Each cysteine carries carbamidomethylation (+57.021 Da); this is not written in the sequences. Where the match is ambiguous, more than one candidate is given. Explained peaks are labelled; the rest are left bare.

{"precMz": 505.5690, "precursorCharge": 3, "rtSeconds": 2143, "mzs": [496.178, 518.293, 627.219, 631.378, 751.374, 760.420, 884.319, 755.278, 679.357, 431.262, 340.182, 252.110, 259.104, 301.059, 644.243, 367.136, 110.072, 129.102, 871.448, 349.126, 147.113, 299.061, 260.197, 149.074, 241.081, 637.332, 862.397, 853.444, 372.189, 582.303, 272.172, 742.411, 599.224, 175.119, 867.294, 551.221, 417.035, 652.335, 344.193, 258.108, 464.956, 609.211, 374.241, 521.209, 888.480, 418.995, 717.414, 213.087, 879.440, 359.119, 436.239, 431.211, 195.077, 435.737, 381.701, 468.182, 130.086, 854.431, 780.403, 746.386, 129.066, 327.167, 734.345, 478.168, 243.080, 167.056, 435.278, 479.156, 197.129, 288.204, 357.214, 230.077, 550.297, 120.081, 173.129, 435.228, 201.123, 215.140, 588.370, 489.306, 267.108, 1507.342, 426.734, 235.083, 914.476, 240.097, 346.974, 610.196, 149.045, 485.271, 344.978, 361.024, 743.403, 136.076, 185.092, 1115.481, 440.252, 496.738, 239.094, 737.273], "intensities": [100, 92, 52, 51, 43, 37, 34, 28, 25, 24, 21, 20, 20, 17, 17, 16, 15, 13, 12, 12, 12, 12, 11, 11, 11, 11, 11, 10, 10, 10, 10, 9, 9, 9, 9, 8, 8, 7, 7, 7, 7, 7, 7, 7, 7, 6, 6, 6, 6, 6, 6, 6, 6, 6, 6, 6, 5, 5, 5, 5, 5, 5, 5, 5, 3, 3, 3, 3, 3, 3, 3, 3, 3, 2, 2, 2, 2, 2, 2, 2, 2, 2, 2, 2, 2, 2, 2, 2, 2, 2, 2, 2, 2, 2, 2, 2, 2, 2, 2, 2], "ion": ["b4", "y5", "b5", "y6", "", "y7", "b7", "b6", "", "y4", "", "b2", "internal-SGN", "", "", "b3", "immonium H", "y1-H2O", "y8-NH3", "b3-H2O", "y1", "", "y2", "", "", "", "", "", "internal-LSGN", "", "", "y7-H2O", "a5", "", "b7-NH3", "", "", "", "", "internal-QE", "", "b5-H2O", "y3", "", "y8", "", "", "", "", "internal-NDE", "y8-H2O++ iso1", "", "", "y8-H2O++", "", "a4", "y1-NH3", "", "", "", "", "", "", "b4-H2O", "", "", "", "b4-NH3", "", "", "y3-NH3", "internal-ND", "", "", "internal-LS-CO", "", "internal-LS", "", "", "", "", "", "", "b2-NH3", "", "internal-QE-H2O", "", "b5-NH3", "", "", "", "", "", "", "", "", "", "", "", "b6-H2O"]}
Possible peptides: {"HNDEMQELSGNIK": "confident, 99%"}
Elemental formula: C61H99N19O24S
Precursor error: +1.4 ppm
Bond coverage: 11 of 12
From protein: Coiled-coil domain-containing protein 102B (CCDC102B, Q68D86)
Residues: 320-332
Species: Homo sapiens
Residues the ladder does not order: H1-N2

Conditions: Organism: Homo sapiens. The data were collected using HCD fragmentation.